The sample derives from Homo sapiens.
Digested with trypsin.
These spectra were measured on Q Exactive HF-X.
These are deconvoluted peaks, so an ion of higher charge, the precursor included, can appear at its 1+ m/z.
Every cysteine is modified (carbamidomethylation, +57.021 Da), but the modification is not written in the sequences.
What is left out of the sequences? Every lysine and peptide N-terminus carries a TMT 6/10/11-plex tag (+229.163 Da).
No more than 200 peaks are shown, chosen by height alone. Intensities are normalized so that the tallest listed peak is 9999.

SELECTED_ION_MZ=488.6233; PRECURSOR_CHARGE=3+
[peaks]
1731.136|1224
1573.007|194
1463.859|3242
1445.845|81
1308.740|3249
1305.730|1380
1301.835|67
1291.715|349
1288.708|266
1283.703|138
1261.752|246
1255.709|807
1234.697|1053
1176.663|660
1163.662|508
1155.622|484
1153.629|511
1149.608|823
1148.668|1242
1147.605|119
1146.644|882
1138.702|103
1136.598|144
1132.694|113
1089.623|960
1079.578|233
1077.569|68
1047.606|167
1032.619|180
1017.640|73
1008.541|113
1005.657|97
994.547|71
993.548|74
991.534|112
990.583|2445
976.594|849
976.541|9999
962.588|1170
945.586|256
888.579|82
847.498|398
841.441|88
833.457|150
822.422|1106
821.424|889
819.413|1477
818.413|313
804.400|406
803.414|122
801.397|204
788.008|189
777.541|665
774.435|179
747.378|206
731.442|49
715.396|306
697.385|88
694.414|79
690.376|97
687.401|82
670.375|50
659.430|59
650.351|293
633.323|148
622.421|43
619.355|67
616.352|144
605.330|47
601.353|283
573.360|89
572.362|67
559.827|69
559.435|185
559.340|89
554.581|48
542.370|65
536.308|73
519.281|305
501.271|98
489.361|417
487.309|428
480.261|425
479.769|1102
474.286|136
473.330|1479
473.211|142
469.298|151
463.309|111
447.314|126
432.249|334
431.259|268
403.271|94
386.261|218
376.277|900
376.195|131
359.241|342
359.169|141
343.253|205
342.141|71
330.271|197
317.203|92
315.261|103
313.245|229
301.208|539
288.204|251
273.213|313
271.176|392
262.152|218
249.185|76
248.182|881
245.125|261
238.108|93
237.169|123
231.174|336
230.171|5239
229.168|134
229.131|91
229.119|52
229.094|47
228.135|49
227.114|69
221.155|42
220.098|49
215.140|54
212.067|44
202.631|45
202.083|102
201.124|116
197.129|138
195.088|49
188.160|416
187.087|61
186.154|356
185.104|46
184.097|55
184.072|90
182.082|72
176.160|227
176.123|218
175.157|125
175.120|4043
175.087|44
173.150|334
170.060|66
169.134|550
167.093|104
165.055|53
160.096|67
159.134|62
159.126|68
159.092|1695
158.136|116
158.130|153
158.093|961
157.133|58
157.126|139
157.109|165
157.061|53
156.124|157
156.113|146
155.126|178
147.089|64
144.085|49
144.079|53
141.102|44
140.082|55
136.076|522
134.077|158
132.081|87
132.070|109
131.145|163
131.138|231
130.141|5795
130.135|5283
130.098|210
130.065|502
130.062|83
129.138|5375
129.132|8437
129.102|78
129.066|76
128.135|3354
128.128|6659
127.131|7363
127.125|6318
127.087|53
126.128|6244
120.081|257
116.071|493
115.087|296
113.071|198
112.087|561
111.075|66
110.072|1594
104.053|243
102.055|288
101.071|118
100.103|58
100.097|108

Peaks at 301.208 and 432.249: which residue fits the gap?
The step is 131.041; methionine (M) has residue mass 131.040 and matches it.

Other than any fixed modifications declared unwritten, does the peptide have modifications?
None.

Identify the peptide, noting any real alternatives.
AMSNKWIR
Confidence: secure, 99%

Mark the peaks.
104.05 imm(M), 112.09 imm(R-NH3), 126.13 reporter ion, 127.13 reporter ion, 127.13 reporter ion, 128.13 reporter ion, 128.14 reporter ion, 129.13 reporter ion, 129.14 reporter ion, 130.14 reporter ion, 130.14 reporter ion, 131.14 reporter ion, 131.15 reporter ion, 157.11 y1-H2O+, 158.09 y1-NH3+, 159.09 imm(W), 160.10 imm(W) isotope, 175.12 y1+, 176.12 y1+ isotope, 229.13 y3-NH3++, 230.17 intact tag, 231.17 intact tag isotope, 271.18 y2-NH3+, 273.21 a1+, 288.20 y2+, 301.21 b1+, 432.25 b2+, 474.29 y3+, 501.27 b3-H2O+, 519.28 b3+, 559.34 internal-SNK, 605.33 a4+, 633.32 b4+, 945.59 y5+, 962.59 a5+, 990.58 b5+, 1032.62 y6+, 1148.67 a6+, 1163.66 y7+, 1176.66 b6+, 1463.86 parent+

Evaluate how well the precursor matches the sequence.
Calc. m/z 488.6234, error -0.2 ppm.